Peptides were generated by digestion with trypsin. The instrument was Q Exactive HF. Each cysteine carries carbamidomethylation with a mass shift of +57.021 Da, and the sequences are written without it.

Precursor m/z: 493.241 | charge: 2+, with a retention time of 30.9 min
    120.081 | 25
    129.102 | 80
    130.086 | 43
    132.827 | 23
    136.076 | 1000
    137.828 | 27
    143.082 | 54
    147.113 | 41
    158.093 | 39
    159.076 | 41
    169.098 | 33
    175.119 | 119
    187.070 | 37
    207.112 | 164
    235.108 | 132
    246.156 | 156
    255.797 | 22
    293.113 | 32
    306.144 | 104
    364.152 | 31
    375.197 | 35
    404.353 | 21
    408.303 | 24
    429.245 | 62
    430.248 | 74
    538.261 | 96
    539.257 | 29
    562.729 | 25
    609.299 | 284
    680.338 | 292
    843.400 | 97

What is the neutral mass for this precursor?
The value is 984.467 Da, the product of (m/z − 1.00728) and 2.

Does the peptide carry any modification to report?
None.

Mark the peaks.
immonium Y 136.076, b(2) 143.082, y(1)-NH3 158.093, y(1) 175.119, int(AY-CO) 207.112, int(AY) 235.108, y(2) 246.156, int(YE) 293.113, b(3) 306.144, int(AYE) 364.152, y(3) 375.197, y(4) 538.261, y(5) 609.299, y(6) 680.338, y(7) 843.400

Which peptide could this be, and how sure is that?
1. AAYAAYEAR (99%)

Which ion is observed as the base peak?
The peak at m/z 136.076 is immonium Y: the immonium ion of tyrosine.

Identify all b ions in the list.
b2 and b3.

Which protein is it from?
DUF1014 domain-containing protein (KXV57_002947, A0A229Y2T3), residues 149 to 157.

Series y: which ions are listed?
y1, y2, y3, y4, y5, y6 and y7.